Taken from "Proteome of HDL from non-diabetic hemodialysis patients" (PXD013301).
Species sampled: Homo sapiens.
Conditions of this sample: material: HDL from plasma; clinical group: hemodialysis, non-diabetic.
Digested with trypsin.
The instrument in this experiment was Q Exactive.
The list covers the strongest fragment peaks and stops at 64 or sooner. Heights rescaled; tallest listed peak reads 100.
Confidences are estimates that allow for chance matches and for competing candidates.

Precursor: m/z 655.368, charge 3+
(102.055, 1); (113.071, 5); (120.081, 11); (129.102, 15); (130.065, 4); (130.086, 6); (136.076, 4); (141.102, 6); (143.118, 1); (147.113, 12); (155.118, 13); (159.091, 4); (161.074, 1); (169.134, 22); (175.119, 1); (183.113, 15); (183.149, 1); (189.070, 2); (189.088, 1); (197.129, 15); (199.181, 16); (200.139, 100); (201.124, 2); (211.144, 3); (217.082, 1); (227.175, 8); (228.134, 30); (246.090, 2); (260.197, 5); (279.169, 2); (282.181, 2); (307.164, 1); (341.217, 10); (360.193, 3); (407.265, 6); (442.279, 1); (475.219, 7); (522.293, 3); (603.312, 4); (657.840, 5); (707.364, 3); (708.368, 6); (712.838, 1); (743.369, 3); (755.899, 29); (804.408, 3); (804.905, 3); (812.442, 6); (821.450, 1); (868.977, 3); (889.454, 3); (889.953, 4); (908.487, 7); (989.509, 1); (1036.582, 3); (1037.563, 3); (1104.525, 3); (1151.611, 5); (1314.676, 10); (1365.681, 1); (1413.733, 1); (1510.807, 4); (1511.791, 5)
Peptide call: NIILPVYDKSLWDFLK
Reliability: confident, 99%
PTMs: none
Molecular formula: C96H146N20O24
Theoretical neutral mass: 1963.0819 Da
Bonds covered: 14 of 15
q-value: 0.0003
Organism: Homo sapiens
Precursor neutral mass: 1963.082 Da
Assigned peaks:
147.113 → y(1)
260.197 → y(2)
407.265 → y(3)
522.293 → y(4)
708.368 → y(5)
821.450 → y(6)
908.487 → y(7)
1036.582 → y(8)
1151.611 → y(9)
1314.676 → y(10)
657.840 → y(10)^2+
1413.733 → y(11)
707.364 → y(11)^2+
1510.807 → y(12)
755.899 → y(12)^2+
812.442 → y(13)^2+
868.977 → y(14)^2+
228.134 → b(2)
341.217 → b(3)
129.102 → y(1)-H2O
130.086 → y(1)-NH3
200.139 → a(2)
169.134 → internal PV-CO
183.113 → internal SL-H2O
183.149 → internal LP-CO
197.129 → internal PV
199.181 → internal II-CO
201.124 → internal SL
211.144 → internal LP
227.175 → internal II
360.193 → internal PVY
475.219 → internal PVYD
603.312 → internal PVYDK
120.081 → imm. F
136.076 → imm. Y
159.091 → imm. W